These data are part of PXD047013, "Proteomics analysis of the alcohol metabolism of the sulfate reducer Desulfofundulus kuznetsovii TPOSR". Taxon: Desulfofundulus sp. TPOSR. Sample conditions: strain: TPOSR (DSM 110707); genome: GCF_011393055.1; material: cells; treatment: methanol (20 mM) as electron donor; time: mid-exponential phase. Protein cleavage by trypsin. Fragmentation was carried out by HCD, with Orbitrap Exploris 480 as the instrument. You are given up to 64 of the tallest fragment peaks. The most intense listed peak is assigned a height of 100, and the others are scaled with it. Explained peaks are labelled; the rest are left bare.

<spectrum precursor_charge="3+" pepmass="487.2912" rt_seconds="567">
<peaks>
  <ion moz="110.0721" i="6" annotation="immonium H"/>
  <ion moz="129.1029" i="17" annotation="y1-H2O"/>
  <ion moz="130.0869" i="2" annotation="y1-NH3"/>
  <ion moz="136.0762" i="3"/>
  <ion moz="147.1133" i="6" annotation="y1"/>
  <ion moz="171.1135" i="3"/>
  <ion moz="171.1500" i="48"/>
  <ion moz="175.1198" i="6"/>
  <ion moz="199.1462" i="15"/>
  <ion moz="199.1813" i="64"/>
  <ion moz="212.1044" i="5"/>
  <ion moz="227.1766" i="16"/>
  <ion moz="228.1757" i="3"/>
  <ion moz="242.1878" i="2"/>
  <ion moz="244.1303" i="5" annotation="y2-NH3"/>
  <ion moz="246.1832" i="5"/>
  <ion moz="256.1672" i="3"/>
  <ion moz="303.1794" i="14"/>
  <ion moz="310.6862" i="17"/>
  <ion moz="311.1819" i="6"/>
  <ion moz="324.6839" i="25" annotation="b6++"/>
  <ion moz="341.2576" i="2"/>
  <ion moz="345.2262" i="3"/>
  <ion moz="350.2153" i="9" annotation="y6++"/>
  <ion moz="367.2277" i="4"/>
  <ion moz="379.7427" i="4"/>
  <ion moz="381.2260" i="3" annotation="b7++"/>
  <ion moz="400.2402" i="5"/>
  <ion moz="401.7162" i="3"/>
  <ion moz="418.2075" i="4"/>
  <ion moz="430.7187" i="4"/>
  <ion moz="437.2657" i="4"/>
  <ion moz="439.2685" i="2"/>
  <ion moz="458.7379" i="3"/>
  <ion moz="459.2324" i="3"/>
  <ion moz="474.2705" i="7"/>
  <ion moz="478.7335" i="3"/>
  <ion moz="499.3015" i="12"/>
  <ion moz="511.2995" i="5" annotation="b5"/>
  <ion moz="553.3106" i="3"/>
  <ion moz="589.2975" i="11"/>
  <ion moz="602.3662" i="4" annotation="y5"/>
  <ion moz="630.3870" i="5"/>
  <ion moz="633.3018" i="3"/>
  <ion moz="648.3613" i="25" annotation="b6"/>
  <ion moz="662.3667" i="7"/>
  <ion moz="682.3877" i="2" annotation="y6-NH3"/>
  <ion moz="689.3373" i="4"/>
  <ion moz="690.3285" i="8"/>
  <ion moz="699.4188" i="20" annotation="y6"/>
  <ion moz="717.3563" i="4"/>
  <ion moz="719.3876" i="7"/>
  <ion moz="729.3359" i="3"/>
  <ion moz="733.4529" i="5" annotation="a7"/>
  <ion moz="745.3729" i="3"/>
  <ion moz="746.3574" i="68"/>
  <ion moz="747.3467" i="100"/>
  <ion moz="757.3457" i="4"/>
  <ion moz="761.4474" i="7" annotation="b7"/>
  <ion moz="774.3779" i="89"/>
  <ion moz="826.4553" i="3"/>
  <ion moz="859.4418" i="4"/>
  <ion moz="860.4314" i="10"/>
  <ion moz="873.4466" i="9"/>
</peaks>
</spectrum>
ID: GTRPVHIPNVKNK
Conf.: 90%
Mods: none
Precursor mass error: +6.7 ppm
Intensity explained: 19%
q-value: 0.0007
Measured neutral mass: 1458.852 Da